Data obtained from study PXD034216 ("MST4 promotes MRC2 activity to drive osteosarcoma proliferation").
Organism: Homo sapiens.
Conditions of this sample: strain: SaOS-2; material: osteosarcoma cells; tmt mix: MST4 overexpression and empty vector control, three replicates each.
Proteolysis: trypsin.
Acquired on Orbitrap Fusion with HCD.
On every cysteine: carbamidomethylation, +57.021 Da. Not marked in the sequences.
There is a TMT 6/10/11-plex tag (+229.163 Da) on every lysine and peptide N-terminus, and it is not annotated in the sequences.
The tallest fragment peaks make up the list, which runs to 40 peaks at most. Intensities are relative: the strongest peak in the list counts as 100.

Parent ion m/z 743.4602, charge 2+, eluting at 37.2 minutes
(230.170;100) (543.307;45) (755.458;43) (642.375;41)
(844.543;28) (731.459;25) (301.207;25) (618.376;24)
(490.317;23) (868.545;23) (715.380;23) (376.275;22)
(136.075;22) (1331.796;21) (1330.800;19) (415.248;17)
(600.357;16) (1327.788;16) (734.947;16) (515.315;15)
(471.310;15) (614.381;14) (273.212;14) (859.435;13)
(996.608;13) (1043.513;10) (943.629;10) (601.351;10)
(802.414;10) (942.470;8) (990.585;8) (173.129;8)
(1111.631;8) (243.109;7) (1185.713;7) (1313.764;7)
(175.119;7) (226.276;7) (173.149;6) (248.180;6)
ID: ANQVLLQNK
Match probability: 0.99
Chemical formula: C60[13C]8H118N16[15N]2O18
Bonds covered: 8 of 8
Protein match: BRCA1-associated protein (BRAP, Q7Z569)
Location: 499-507
Neutral mass: 1484.906 Da
Order taken from the database: none
Matched peaks: 230.170 [tag ion]; 243.109 [internal-NQ]; 273.212 [a1]; 301.207 [b1]; 376.275 [y1]; 415.248 [b2]; 490.317 [y2]; 515.315 [a3]; 543.307 [b3]; 601.351 [y3-NH3]; 614.381 [a4]; 618.376 [y3]; 642.375 [b4]; 731.459 [y4]; 734.947 [p-NH3++]; 755.458 [b5]; 844.543 [y5]; 868.545 [b6]; 996.608 [b7]; 1185.713 [y8]